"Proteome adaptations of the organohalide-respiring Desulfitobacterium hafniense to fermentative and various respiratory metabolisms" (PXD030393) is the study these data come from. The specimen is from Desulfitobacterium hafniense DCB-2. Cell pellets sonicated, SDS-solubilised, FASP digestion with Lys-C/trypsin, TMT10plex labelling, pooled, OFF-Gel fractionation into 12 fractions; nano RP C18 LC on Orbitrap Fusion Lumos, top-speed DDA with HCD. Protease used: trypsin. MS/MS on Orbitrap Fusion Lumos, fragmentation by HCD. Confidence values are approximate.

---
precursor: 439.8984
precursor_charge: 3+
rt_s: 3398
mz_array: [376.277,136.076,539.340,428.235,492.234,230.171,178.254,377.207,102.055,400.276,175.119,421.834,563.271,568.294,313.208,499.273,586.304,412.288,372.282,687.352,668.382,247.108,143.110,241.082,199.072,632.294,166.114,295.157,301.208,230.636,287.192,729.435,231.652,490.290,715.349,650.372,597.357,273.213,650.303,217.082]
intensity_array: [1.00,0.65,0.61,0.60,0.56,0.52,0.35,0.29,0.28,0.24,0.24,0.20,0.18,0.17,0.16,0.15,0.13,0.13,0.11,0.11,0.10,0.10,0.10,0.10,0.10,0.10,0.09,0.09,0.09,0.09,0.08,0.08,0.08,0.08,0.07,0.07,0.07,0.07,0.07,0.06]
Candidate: [TMT6plex]-M[Oxidation]DASEYK[TMT6plex] (99%)
Modified residues: a TMT 6/10/11-plex tag on the N-terminus, oxidation on M1 and a TMT 6/10/11-plex tag on K7
Formula: C51[13C]8H94N10[15N]2O19S
Bond coverage: 6 of 6
Fragment ions: 376.277: y1 | 136.076: imm(Y) | 539.340: y2 | 428.235: b2-CH4SO | 492.234: b2 | 230.171: whole tag | 377.207: b1 | 102.055: imm(E) | 563.271: b3 | 499.273: b3-CH4SO | 586.304: b4-CH4SO | 668.382: y3 | 199.072: int(SE-H2O) | 632.294: b4-H2O | 715.349: b5-CH4SO | 650.372: y3-H2O | 650.303: b4 | 217.082: int(SE)